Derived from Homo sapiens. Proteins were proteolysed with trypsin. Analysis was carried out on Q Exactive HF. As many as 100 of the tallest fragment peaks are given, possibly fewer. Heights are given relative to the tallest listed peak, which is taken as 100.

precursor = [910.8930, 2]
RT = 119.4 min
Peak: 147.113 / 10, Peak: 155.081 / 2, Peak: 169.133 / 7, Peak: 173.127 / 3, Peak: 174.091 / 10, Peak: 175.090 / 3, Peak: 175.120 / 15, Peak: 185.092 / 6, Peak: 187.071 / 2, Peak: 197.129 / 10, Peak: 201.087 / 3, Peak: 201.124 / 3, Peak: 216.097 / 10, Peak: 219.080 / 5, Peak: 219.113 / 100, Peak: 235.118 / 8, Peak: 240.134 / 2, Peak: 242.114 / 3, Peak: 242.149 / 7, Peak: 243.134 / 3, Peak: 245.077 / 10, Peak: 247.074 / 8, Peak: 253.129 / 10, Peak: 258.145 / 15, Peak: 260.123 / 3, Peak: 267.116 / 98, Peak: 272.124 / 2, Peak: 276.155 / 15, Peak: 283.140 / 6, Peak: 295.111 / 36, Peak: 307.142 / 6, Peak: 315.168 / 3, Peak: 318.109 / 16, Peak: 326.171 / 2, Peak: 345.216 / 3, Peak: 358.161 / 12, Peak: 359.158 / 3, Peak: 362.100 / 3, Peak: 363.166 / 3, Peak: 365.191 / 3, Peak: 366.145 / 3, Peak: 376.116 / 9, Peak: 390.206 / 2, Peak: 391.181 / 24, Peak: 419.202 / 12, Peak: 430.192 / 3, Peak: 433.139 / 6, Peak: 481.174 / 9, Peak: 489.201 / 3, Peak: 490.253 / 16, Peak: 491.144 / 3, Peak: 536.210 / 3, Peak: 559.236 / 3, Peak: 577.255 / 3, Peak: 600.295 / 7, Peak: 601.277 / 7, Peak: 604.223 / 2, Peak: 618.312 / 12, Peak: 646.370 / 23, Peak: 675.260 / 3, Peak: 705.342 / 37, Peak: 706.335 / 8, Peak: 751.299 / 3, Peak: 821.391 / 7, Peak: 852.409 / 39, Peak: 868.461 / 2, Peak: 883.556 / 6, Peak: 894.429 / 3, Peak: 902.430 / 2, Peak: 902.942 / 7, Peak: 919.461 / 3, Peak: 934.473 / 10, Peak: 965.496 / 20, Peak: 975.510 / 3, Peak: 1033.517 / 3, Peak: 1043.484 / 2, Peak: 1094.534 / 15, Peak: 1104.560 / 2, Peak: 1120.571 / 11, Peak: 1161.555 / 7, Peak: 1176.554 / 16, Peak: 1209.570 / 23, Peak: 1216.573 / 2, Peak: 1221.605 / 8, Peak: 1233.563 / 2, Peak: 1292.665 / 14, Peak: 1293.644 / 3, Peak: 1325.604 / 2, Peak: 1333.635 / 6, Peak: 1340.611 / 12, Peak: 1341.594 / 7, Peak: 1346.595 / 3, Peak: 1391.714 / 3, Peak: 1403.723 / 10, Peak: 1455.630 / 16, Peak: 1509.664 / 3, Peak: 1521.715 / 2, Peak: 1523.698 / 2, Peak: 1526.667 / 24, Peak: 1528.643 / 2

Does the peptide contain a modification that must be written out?
Modifications to report: none.

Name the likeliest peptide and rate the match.
YMADMDELFSQVDEK
Posterior probability: 99%
Alternatives: none in contention

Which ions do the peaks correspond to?
y1 (147.11); internal AD (187.07); internal SQ (216.10); internal DM-CO (219.08); internal EL (243.13); internal DE (245.08); internal DM (247.07); y2-H2O (258.15); a2 (267.12); y2 (276.16); b2 (295.11); internal SQV (315.17); internal MAD (318.11); internal DEL (358.16); internal DMD (362.10); internal FSQ (363.17); b3 (366.15); internal MDE (376.12); y3 (391.18); internal SQVD (430.19); internal ADMD (433.14); b4 (481.17); internal MDEL (489.20); y4 (490.25); internal DMDE (491.14); y5-H2O (600.30); y5-NH3 (601.28); y5 (618.31); y6 (705.34); y7 (852.41); y8 (965.50); y9 (1094.53); y10 (1209.57); y11 (1340.61); y12 (1455.63); y13 (1526.67)

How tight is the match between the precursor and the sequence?
Using the theoretical m/z of 910.8895, one obtains an error of +3.8 ppm.

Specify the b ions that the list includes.
b2, b3 and b4.

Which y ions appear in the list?
y1, y2, y3, y4, y5, y6, y7, y8, y9, y10, y11, y12 and y13.